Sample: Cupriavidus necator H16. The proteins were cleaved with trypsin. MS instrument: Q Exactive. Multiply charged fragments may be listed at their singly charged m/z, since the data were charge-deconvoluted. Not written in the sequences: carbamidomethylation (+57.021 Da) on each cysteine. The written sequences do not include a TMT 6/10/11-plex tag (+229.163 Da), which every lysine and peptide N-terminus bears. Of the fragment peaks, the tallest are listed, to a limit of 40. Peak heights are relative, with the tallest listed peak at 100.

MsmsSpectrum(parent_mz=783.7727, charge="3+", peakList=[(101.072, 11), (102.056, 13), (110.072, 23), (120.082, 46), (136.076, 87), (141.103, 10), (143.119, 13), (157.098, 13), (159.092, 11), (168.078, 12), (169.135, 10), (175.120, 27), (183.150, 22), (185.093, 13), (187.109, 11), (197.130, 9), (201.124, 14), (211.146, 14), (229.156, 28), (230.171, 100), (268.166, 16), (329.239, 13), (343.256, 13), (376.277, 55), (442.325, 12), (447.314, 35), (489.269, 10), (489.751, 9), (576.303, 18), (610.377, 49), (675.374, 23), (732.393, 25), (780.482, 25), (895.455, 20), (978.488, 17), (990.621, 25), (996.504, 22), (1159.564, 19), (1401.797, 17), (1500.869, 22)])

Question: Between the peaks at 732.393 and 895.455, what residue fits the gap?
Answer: Here the gap is 163.062, a match for tyrosine (Y) with its residue mass of 163.063.

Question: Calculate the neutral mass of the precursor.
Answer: (m/z − 1.00728) × 3 = 2348.296 Da.

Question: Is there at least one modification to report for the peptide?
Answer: No, none.

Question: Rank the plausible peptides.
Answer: MQSVGYTYISPLGIYAK (firm)

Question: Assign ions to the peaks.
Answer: 101.072 = Q immonium, 136.076 = Y immonium, 157.098 = VG internal, 183.150 = PL-CO internal, 185.093 = SP internal, 187.109 = SV internal, 201.124 = IS internal, 211.146 = PL internal, 230.171 = tag ion, 268.166 = PLG internal, 376.277 = y1, 447.314 = y2, 489.269 = b2, 576.303 = b3, 610.377 = y3, 675.374 = b4, 732.393 = b5, 780.482 = y5, 895.455 = b6, 978.488 = b7-H2O, 990.621 = y7, 996.504 = b7, 1159.564 = b8